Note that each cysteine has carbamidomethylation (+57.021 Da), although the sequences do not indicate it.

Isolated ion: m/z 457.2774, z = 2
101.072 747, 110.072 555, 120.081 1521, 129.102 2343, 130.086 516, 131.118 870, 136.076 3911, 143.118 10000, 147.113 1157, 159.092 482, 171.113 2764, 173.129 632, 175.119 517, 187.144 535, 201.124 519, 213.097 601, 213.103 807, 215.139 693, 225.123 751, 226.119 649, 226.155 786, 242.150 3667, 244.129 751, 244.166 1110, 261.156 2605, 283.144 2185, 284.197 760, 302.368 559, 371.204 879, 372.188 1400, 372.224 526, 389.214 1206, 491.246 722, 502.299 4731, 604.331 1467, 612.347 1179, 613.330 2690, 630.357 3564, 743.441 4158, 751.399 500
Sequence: GIIQLQNK [confident]
Precursor error: +1.1 ppm
Matched intensity: 67%
Cleavages seen: 6 of 7
Species: Legionella pneumophila
Residues whose order the peaks leave open: G1-I2
What each peak is: a2 at 143.118, y4 at 502.299, y6 at 743.441, int. IQ at 242.150, y5 at 630.357, b2 at 171.113, y5-NH3 at 613.330, y2 at 261.156, y1-H2O at 129.102, y3-NH3 at 372.188, y3 at 389.214, y1 at 147.113, y3-H2O at 371.204, b3 at 284.197, y2-NH3 at 244.129, imm Q at 101.072, y6^2+ at 372.224, y1-NH3 at 130.086

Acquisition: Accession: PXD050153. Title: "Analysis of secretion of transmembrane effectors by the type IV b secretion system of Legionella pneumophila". Sample from Legionella pneumophila. Enzyme: trypsin. Peptides were fragmented with HCD and the spectra were recorded on Q Exactive.